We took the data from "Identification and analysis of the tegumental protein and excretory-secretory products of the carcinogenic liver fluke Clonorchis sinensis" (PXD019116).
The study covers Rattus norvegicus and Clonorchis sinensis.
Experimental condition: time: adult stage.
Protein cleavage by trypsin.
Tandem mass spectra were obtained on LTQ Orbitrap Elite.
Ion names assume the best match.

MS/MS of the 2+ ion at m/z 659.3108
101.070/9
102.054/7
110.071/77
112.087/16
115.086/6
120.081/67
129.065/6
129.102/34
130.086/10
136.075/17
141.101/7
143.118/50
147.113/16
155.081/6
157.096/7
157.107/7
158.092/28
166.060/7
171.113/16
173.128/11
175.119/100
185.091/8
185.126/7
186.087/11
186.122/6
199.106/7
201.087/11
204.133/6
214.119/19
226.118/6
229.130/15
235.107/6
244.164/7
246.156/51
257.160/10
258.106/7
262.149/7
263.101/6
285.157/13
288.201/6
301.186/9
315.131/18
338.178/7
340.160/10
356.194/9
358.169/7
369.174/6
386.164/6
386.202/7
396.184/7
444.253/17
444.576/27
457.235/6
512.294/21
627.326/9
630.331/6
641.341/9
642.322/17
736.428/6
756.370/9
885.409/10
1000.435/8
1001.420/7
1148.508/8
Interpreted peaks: 175.119 is y1; 288.201 is y2; 512.294 is y4; 627.326 is y5; 756.370 is y6; 885.409 is y7; 1000.435 is y8; 171.113 is b2; 157.107 is y1-H2O; 158.092 is y1-NH3; 143.118 is a2; 235.107 is internal FD-CO; 263.101 is internal FD; 102.054 is E immonium; 110.071 is H immonium; 112.087 is R-NH3 immonium; 120.081 is F immonium
First choice: AVFDEEDSHIR (99%)
Formula: C56H84N16O21; Error: +5.6 ppm; Matched intensity: 46%; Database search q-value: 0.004; Peptide ends: one end was not made by the enzyme; Residues the ladder does not order: A1-V2, S8-H9